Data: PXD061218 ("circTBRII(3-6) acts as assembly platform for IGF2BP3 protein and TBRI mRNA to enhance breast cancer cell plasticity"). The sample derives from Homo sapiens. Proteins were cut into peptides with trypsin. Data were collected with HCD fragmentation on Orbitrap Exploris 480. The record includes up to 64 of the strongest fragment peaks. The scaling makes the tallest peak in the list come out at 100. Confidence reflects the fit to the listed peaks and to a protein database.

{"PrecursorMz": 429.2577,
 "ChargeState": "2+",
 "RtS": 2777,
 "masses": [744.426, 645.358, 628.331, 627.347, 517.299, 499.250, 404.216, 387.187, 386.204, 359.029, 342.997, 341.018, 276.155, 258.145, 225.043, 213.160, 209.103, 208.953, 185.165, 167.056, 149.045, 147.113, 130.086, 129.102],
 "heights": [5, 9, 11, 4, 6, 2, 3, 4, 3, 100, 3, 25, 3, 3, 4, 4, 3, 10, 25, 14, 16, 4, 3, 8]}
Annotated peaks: y1 at 147.113 | y2 at 276.155 | y3 at 404.216 | y4 at 517.299 | y5 at 645.358 | y6 at 744.426 | b2 at 213.160 | y1-H2O at 129.102 | y1-NH3 at 130.086 | y2-H2O at 258.145 | y3-H2O at 386.204 | y3-NH3 at 387.187 | y5-H2O at 627.347 | y5-NH3 at 628.331 | a2 at 185.165 | int QLQE at 499.250
Rank 1: LVQLQEK - confident
PTMs: none
Elemental formula: C38H68N10O12
Explained intensity: 35%
Cleavages seen: 6 of 6
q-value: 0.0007
Observed mass: 856.501 Da
Order not shown by the fragments: none